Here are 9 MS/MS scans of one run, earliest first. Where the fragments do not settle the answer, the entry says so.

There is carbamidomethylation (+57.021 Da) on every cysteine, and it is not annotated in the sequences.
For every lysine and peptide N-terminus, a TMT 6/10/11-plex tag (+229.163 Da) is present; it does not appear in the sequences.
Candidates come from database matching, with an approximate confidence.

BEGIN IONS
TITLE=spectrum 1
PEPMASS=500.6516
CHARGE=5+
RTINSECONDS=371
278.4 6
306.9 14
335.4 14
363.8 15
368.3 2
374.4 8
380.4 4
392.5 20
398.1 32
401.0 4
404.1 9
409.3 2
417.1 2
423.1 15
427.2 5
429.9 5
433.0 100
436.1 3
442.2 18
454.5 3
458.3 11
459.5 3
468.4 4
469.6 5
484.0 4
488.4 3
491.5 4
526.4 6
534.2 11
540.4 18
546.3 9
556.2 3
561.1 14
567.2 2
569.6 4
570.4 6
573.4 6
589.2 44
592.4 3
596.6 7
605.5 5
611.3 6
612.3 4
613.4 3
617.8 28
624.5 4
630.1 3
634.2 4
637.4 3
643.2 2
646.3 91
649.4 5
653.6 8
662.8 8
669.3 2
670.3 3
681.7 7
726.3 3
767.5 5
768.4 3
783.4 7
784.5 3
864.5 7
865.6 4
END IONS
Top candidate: GGGGPGGGGPGGGSAGGPSQPPGGGGPGIR
Reliability: very high
Runners-up: none
Calculated monoisotopic mass: 2498.2213 Da; Precursor neutral mass: 2498.222 Da; Stretches of unproven order: G1-G4, P5-G6, P10-A15, S19-Q20, P27-R30
Peak assignments:
442.2  y4
556.2  y6
670.3  y8
767.5  y9
864.5  y10
433.0  y10(2+)
540.4  y12(2+)
589.2  y13(2+)
617.8  y14(2+)
646.3  y15(2+)
458.3  b4
306.9  b6(2+)
669.3  b7
726.3  b8
363.8  b8(2+)
783.4  b9
459.5  b4 M+1
768.4  y9 M+1
784.5  b9 M+1
865.6  y10 M+1

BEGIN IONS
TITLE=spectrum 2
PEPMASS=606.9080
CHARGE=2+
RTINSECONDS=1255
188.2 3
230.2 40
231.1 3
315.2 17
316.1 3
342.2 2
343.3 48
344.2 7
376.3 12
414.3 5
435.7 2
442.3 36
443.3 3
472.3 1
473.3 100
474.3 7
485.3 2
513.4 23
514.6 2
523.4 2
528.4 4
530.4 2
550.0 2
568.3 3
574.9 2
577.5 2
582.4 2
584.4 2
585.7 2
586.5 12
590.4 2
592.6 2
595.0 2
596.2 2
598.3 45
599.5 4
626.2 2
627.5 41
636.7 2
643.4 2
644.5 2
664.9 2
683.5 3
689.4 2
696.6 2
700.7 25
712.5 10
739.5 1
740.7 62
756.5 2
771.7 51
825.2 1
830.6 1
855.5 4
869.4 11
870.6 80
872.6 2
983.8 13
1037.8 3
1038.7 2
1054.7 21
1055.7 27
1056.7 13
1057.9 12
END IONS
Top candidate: LVANLPK
Reliability: very high
Runners-up: none
Calculated monoisotopic mass: 1211.8007 Da; Precursor neutral mass: 1211.801 Da; Stretches of unproven order: none
Peak assignments:
376.3  y1
473.3  y2
586.5  y3
700.7  y4
771.7  y5
870.6  y6
343.3  b1
442.3  b2
513.4  b3
627.5  b4
740.7  b5
568.3  y3-18
683.5  y4-17
315.2  a1
414.3  a2
485.3  a3
712.5  a5
598.3  prec-18(2+)
443.3  b2 M+1
474.3  y2 M+1
514.6  b3 M+1

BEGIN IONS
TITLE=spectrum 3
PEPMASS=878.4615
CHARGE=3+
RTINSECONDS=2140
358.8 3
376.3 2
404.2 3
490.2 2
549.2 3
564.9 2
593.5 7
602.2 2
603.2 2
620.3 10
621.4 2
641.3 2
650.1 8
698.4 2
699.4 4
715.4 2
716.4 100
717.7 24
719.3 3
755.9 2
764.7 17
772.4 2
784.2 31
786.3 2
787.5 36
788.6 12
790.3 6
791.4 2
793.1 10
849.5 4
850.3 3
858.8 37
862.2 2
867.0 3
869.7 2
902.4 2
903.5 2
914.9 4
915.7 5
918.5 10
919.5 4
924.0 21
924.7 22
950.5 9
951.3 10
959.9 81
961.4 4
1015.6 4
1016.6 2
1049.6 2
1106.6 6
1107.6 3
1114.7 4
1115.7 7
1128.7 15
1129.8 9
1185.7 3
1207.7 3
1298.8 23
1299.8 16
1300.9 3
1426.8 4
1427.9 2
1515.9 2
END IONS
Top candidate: SSPGTQDLLGIQTGMMAPENK
Reliability: very high
Runners-up: none
Calculated monoisotopic mass: 2632.3606 Da; Precursor neutral mass: 2632.363 Da; Stretches of unproven order: S1-S2, P3-D7, M16-A17, P18-K21
Peak assignments:
716.4  y4
358.8  y4(2+)
918.5  y6
1049.6  y7
1106.6  y8
1207.7  y9
1115.7  y19(2+)
404.2  b2
902.4  b7
1015.6  b8
1128.7  b9
1185.7  b10
593.5  b10(2+)
1298.8  b11
650.1  b11(2+)
1426.8  b12
764.7  b13(2+)
793.1  b14(2+)
858.8  b15(2+)
959.9  b17(2+)
699.4  y4-17
784.2  b14-18(2+)
849.5  b15-18(2+)
950.5  b17-18(2+)
787.5  y5 or b6
924.0  y15(2+) or b16(2+)
919.5  y6 M+1
1016.6  b8 M+1
1107.6  y8 M+1
1299.8  b11 M+1
1427.9  b12 M+1

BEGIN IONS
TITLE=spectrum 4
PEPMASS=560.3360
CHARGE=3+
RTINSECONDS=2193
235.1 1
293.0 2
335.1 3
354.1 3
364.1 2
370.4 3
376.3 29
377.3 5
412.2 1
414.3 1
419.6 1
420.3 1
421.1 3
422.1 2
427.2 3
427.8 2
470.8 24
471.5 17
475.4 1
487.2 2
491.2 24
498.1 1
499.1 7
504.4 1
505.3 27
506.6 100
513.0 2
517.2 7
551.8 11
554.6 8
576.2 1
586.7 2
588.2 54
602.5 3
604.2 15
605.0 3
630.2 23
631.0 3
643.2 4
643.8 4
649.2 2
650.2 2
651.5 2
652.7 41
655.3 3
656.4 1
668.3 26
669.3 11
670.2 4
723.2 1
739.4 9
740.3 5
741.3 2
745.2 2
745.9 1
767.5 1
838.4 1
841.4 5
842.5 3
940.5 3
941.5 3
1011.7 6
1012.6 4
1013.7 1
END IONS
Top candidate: VIGGVWVAYEK
Reliability: very high
Runners-up: none
Calculated monoisotopic mass: 1677.9860 Da; Precursor neutral mass: 1677.986 Da; Stretches of unproven order: V1-V5
Peak assignments:
376.3  y1
505.3  y2
668.3  y3
739.4  y4
370.4  y4(2+)
838.4  y5
655.3  b5
841.4  b6
940.5  b7
470.8  b7(2+)
1011.7  b8
506.6  b8(2+)
588.2  b9(2+)
652.7  b10(2+)
487.2  y2-18
377.3  y1 M+1
656.4  b5 M+1
669.3  y3 M+1
740.3  y4 M+1
842.5  b6 M+1
1012.6  b8 M+1

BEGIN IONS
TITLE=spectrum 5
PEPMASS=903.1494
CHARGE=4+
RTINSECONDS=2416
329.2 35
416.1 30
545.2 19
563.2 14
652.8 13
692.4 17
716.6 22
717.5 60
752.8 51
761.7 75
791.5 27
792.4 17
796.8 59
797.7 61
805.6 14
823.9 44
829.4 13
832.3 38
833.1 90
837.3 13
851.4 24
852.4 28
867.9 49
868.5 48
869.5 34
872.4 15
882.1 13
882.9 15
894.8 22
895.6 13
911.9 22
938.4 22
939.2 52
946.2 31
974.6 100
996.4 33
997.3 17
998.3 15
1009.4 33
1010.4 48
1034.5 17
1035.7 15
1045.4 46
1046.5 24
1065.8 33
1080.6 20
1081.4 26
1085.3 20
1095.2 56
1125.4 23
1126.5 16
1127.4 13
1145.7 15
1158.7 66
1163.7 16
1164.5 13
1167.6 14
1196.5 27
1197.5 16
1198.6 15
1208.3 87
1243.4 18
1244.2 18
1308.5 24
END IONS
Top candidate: SFVEVNEEGTEAAAASSCFVVAECCMESGPR
Reliability: very high
Runners-up: none
Calculated monoisotopic mass: 3608.5731 Da; Precursor neutral mass: 3608.568 Da; Stretches of unproven order: S1-E4, N6-E7, G9-E11, C18-V21, C24-M26, G29-R31
Peak assignments:
329.2  y3
416.1  y4
545.2  y5
996.4  y8
1125.4  y9
1196.5  y10
851.4  y14(2+)
894.8  y15(2+)
938.4  y16(2+)
1009.4  y18(2+)
1045.4  y19(2+)
1080.6  y20(2+)
692.4  b4
791.5  b5
1034.5  b7
1163.7  b8
867.9  b15(2+)
911.9  b16(2+)
1243.4  b22(2+)
946.2  b17-18(2+)
563.2  b3 or y9(2+)
792.4  b5 M+1
997.3  y8 M+1
1126.5  y9 M+1
1164.5  b8 M+1
1197.5  y10 M+1

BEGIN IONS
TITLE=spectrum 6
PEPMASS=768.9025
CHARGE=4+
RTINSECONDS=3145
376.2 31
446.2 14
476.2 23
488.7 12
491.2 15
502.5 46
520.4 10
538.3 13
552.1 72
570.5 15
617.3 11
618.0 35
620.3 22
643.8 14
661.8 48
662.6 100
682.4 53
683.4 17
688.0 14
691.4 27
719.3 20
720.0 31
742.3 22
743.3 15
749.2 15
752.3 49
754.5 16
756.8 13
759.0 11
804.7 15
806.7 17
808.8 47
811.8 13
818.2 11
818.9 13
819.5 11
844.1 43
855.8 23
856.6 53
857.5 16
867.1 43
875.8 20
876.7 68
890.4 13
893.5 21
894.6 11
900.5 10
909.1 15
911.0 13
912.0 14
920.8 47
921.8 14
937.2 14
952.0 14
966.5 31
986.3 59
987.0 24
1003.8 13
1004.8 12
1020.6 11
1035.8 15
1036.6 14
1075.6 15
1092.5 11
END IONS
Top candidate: RDYLLLVMEGTDDGRLLEYDTVTR
Reliability: high
Runners-up: none
Calculated monoisotopic mass: 3071.5800 Da; Precursor neutral mass: 3071.581 Da; Stretches of unproven order: R1-L5, E9-E18, Y19-D20, T21-R24
Peak assignments:
476.2  y4
754.5  y6
920.8  y16(2+)
986.3  y17(2+)
1035.8  y18(2+)
890.4  b5
1003.8  b6
502.5  b6(2+)
552.1  b7(2+) or y14(3+)

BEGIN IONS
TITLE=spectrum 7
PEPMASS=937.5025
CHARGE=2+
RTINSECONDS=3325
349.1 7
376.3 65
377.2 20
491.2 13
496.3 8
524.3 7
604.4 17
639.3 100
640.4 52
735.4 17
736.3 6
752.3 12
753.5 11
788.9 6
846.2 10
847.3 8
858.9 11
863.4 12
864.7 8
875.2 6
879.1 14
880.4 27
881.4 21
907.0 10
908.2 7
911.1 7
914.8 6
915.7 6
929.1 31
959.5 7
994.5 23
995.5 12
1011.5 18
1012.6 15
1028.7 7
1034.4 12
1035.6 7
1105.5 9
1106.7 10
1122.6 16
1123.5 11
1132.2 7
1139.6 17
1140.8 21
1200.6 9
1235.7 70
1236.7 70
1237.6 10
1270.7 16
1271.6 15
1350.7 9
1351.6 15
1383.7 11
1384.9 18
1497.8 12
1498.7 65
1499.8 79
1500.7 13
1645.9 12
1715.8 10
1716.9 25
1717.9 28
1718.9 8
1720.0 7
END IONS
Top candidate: FFDLQMQMLDK
Reliability: very high
Runners-up: none
Calculated monoisotopic mass: 1872.9884 Da; Precursor neutral mass: 1872.990 Da; Stretches of unproven order: none
Peak assignments:
376.3  y1
491.2  y2
604.4  y3
735.4  y4
863.4  y5
1122.6  y7
1235.7  y8
1350.7  y9
1497.8  y10
377.2  b1
524.3  b2
639.3  b3
752.3  b4
880.4  b5
1011.5  b6
1139.6  b7
1270.7  b8
1383.7  b9
1498.7  b10
1105.5  y7-17
349.1  a1
496.3  a2
994.5  y6 or b6-17
640.4  b3 M+1
736.3  y4 M+1
1123.5  y7 M+1
1271.6  b8 M+1

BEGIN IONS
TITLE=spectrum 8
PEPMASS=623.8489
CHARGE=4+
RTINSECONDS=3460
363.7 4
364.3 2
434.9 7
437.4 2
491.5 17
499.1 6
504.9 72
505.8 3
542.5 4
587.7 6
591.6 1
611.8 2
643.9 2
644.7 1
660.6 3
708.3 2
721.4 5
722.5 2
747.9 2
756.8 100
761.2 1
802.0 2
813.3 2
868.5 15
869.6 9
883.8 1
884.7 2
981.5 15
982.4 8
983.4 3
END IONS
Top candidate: GDGFDFLPQLNSVFPPRK
Reliability: high
Runners-up: none
Calculated monoisotopic mass: 2491.3629 Da; Precursor neutral mass: 2491.366 Da; Stretches of unproven order: G1-D5, P8-Q9, N11-K18
Peak assignments:
643.9  y9(2+)
756.8  y11(2+)
504.9  y11(3+)
542.5  y12(3+)
721.4  b5
868.5  b6
981.5  b7
491.5  b7(2+)
660.6  b10(2+)
722.5  b5 M+1
869.6  b6 M+1
982.4  b7 M+1

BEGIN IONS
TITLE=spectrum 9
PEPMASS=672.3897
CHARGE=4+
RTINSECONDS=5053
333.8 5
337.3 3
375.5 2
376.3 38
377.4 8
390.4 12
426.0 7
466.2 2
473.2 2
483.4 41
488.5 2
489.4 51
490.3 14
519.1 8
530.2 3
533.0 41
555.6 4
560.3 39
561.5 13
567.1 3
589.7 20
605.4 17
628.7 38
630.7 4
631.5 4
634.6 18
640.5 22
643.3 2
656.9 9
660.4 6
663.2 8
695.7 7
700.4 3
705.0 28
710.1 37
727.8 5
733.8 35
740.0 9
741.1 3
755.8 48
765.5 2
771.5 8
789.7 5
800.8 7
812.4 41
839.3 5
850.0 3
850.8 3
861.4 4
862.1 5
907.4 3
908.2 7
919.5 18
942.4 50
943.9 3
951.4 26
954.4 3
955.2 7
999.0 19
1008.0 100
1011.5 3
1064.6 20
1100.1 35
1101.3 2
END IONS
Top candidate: not identified
Precursor neutral mass: 2685.530 Da

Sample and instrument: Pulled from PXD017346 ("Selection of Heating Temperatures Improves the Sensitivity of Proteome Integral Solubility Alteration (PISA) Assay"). Sampled organism(s): Homo sapiens. The study evaluates how the choice of heating temperatures affects the sensitivity of the proteome integral solubility alteration (PISA) thermal shift assay. Human cell line lysate was treated with a ligand (here 10 mM NAD) or control, heated at selected temperatures (52 and 54 °C), and the soluble fractions were compared by TMT-based quantitative proteomics. The peptides result from digestion with trypsin. For these measurements the instrument was Orbitrap Fusion and fragmentation was done by CID. Fragment masses are of low resolution, good to about 0.5 m/z.